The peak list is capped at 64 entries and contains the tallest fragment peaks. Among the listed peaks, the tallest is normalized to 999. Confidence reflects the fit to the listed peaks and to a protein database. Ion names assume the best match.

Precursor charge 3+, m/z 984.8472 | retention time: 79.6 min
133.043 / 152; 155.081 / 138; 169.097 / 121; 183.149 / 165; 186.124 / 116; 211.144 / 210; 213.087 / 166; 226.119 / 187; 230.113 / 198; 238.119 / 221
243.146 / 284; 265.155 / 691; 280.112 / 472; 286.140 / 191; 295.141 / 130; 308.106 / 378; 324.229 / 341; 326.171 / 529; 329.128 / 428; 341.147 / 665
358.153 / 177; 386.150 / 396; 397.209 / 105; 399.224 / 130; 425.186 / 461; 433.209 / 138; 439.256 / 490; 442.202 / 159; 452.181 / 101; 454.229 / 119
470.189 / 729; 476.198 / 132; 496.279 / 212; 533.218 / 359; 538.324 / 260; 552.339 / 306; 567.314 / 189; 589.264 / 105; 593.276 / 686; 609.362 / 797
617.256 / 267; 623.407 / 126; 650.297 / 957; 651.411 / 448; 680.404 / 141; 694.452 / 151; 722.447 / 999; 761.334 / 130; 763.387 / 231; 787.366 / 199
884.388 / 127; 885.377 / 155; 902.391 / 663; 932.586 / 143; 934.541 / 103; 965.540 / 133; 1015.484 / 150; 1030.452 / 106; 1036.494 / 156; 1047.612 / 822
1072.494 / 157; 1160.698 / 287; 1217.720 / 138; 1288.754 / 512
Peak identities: y_2 265.155 | y_3 425.186 | y_5 593.276 | y_6 650.297 | y_7 763.387 | b_2 211.144 | b_3 324.229 | b_5 552.339 | b_6 651.411 | b_7 722.447 | b_9 932.586 | b_10 1047.612 | b_11 1160.698 | b_12 1217.720 | b_13 1288.754 | a_2 183.149 | a_7 694.452 | internal-GAP 226.119 | internal-DVA 286.140 | internal-PLD 326.171 | internal-PAC(cam) 329.128 | internal-PDQ 341.147 | internal-GPAC(cam) 386.150 | internal-APLD 397.209 | internal-IDVA 399.224 | internal-FGLD 433.209 | internal-PIID 439.256 | internal-PDQE 470.189 | internal-PAC(cam)F 476.198 | internal-PLDIG 496.279 | internal-PIIDV 538.324 | internal-PLDIGA 567.314 | internal-PIIDVA 609.362 | internal-PDQEF 617.256 | C(cam) immonium 133.043
Top candidate: LPIIDVAPLDIGAPDQEFGLDIGPAC(cam)FV
Certainty: 0.99
Modified residues: carbamidomethylation on C26
Elemental formula: C136H210N30O41S
Calculated mass: 2951.4990 Da
Error: +7.0 ppm
Protein: Collagen alpha-1(I) chain (Col1a1, P11087)
Location: 1426-1453
Stretches of unproven order: L1-P2, I4-D5, P8-L9, P14-D21, P24-A25, F27-V28

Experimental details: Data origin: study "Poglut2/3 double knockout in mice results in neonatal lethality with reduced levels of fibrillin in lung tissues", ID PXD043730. The origin of the sample is Mus musculus. The peptides come from proteins digested with trypsin. Note that the data were acquired on Q Exactive with HCD fragmentation.